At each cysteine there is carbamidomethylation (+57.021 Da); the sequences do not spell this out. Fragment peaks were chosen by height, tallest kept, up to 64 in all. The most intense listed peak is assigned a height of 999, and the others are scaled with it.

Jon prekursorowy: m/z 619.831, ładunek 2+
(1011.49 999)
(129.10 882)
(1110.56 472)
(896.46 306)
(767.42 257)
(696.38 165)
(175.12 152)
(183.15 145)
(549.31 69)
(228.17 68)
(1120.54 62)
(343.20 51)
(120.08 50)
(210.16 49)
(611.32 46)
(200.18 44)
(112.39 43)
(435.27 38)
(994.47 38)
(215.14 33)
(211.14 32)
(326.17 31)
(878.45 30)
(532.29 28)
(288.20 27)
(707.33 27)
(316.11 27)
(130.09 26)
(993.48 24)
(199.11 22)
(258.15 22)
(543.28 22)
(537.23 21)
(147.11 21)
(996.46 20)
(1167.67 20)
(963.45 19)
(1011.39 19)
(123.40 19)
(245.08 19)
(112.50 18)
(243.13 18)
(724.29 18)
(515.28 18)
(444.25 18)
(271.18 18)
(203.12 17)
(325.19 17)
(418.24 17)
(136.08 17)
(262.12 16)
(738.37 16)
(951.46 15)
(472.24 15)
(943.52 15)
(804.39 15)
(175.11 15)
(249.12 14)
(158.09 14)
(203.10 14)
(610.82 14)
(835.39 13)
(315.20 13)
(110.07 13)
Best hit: KVDEAFNFIR (confidence 99%)
Mods: none | Formula: C57H87N15O16 | Calculated mass: 1237.6455 Da | Intensity explained: 67% | Bond coverage: 9 of 9 | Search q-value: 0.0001 | From protein: Small ribosomal subunit protein uS2 (rpsB, A0A857DI87) | Organism: Dehalobacter restrictus | Neutral mass: 1237.647 Da | Stretches of unproven order: none
Matched peaks:
1011.49	y8
1110.56	y9
896.46	y7
767.42	y6
696.38	y5
175.12	y1
549.31	y4
228.17	b2
343.20	b3
120.08	imm F
210.16	b2-H2O
611.32	p-NH3^2+
200.18	a2
435.27	y3
994.47	y8-NH3
211.14	b2-NH3
326.17	b3-NH3
878.45	y7-H2O
532.29	y4-NH3
288.20	y2
316.11	DEA internal
993.48	y8-H2O
543.28	b5
245.08	DE internal
515.28	a5
444.25	a4
271.18	y2-NH3
325.19	b3-H2O
418.24	y3-NH3
262.12	FN internal
951.46	b8
472.24	b4
804.39	b7
158.09	y1-NH3
610.82	p-H2O^2+
315.20	a3

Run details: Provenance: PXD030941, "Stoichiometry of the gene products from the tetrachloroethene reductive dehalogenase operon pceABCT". Sample species: Dehalobacter restrictus. Digestion enzyme: trypsin. Fragmentation was carried out by HCD, with Orbitrap Exploris 480 as the instrument.